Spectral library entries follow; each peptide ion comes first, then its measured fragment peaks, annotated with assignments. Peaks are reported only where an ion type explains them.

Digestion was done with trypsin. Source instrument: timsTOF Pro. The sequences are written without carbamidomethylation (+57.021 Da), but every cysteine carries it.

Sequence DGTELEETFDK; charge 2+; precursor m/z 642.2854
231.0948;34 = internal TE
256.0907;114 = b3-H2O
364.1485;45 = internal TFD
385.1335;148 = b4-H2O
409.2082;217 = y3
473.2221;79 = internal TELE
492.2424;65 = y4-H2O
498.2164;86 = b5-H2O
510.2533;228 = y4
556.2569;99 = y9++
575.7618;43 = y10-H2O++
621.2860;114 = y5-H2O
627.2608;134 = b6-H2O
639.2963;495 = y5
750.3282;162 = y6-H2O
768.3359;743 = y6
864.3988;33 = y7-NH3
881.4249;999 = y7
992.4573;185 = y8-H2O
1010.4655;471 = y8
1111.5192;53 = y9
Match confidence: very strong, 99%

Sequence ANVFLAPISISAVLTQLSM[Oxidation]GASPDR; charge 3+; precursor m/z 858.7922
285.1542;93 = b3
387.1984;245 = y3
432.2238;100 = b4
474.2299;436 = y4
498.2903;140 = internal PISIS
517.3129;226 = a5
528.2792;159 = b5-NH3
545.3060;381 = b5
588.3492;70 = a6
599.3188;356 = b6-NH3
602.2897;361 = y6
616.3430;597 = b6
749.3236;122 = y7
772.3555;281 = y8-CH4SO
836.3553;999 = y8
949.4388;501 = y9
1007.0274;72 = y20-NH3++
1013.5010;83 = y10-CH4SO
1077.4999;218 = y10
1114.5453;149 = y11-CH4SO
1166.6531;353 = b12-H2O
1178.5450;473 = y11
1390.7058;175 = y13
1941.0065;182 = y19-H2O
1959.0172;342 = y19
2030.0542;397 = y20
Match confidence: very strong, 99%